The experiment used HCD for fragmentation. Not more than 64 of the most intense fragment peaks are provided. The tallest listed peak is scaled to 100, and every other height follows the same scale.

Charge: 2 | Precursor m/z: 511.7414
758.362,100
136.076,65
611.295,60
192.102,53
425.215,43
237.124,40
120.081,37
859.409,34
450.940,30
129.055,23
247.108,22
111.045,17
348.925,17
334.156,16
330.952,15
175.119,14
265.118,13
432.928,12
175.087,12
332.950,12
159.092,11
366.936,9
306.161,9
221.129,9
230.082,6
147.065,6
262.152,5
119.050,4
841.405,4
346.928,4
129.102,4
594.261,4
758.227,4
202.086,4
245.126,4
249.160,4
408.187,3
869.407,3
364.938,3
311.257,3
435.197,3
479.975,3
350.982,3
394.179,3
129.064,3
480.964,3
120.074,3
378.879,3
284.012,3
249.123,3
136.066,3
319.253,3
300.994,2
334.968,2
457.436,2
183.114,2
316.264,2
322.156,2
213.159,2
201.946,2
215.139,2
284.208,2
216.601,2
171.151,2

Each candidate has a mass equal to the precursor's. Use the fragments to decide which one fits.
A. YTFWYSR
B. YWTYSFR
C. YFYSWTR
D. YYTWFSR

(A)

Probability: 99%
Fragment annotation: {"758.362": "y5", "136.076": "Y immonium", "611.295": "y4", "425.215": "y3", "237.124": "a2", "120.081": "F immonium", "859.409": "y6", "247.108": "b2-H2O", "334.156": "internal-FW", "175.119": "y1", "265.118": "b2", "159.092": "W immonium", "306.161": "internal-FW-CO", "221.129": "internal-TF-CO", "262.152": "y2", "841.405": "y6-H2O", "245.126": "y2-NH3", "408.187": "y3-NH3", "394.179": "b3-H2O", "249.123": "internal-TF"}